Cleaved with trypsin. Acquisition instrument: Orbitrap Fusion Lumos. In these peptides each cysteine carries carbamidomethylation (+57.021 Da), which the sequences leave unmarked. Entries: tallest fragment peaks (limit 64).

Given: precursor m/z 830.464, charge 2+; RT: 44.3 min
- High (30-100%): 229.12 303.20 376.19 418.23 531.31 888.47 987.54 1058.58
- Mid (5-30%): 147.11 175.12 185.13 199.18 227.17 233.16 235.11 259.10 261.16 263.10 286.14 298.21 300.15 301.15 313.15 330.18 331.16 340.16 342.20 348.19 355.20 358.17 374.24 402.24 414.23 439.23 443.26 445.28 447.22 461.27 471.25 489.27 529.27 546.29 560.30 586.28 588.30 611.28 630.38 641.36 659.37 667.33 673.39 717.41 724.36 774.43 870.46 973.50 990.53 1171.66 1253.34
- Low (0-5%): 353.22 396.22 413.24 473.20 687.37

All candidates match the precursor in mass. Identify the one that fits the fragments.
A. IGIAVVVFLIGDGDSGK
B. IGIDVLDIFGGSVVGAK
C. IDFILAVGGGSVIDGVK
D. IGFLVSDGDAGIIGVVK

Selected: C, IDFILAVGGGSVIDGVK. Matched b and y ions stand at 1 for A, 2 for B, 15 for C and 1 for D.

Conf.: very high, 99%
Interpreted peaks:
- y_1, 147.11
- y_3, 303.20
- y_4, 418.23
- y_5, 531.31
- y_6, 630.38
- y_7, 717.41
- y_8, 774.43
- y_10, 888.47
- y_11, 987.54
- y_12, 1058.58
- y_13, 1171.66
- b_2, 229.12
- b_3, 376.19
- b_4, 489.27
- b_6, 673.39
- y_10-H2O, 870.46
- b_3-H2O, 358.17
- b_4-H2O, 471.25
- a_3, 348.19
- a_4, 461.27
- int LA, 185.13
- int IL-CO, 199.18
- int IL, 227.17
- int FI-CO, 233.16
- int DF-CO, 235.11
- int GGGS, 259.10
- int FI, 261.16
- int DF, 263.10
- int IDG, 286.14
- int ILA, 298.21
- int GGSV, 301.15
- int FIL, 374.24
- int FILA, 445.28